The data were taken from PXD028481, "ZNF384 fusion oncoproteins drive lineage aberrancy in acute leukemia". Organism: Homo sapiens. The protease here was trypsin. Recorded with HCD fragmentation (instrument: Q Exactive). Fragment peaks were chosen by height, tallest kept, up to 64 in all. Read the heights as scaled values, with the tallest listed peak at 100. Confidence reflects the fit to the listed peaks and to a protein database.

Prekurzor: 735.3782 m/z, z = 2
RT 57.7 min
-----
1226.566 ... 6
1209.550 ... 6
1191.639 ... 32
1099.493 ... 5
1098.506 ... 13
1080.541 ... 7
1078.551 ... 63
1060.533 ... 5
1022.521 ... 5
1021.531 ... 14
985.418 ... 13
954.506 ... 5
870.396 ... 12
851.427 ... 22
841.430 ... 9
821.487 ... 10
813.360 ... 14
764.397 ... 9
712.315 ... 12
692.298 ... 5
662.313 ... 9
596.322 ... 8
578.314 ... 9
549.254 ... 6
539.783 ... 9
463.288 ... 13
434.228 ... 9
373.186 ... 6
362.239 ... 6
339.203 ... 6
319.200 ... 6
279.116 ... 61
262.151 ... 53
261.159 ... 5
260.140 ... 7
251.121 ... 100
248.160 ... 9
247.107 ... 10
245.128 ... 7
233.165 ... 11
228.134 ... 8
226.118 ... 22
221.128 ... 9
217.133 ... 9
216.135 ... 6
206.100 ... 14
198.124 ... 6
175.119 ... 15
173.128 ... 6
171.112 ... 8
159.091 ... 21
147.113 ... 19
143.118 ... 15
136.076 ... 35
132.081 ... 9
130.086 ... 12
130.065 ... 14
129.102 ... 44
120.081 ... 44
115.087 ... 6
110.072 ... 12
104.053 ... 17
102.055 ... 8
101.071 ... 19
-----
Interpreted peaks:
104.053 M immonium
120.081 F immonium
129.102 y1-H2O
130.086 y1-NH3
143.118 int. IG-CO
147.113 y1
159.091 W immonium
171.112 int. IG
198.124 int. SK-H2O
216.135 int. SK
228.134 int. IGG
233.165 int. FI-CO
251.121 a2
261.159 int. FI
279.116 b2
362.239 y3
463.288 y4
539.783 y10²⁺
578.314 y5
596.322 y11²⁺
764.397 y6
851.427 y7
1021.531 y9
1060.533 y10-H2O
1078.551 y10
1191.639 y11
Best candidate: MFIGGLSWDTSKK (confidence 0.99)
Molecular formula: C67H104N16O19S | Monoisotopic mass: 1468.7384 Da | Mass error: +2.3 ppm | Share of listed intensity explained: 57% | Bond coverage: 9 of 12 | From protein: Heterogeneous nuclear ribonucleoprotein D-like (HNRNPDL, O14979) | Position in protein: 150-162 | Precursor neutral mass: 1468.742 Da | Stretches of unproven order: M1-F2, G5-L6, S11-K12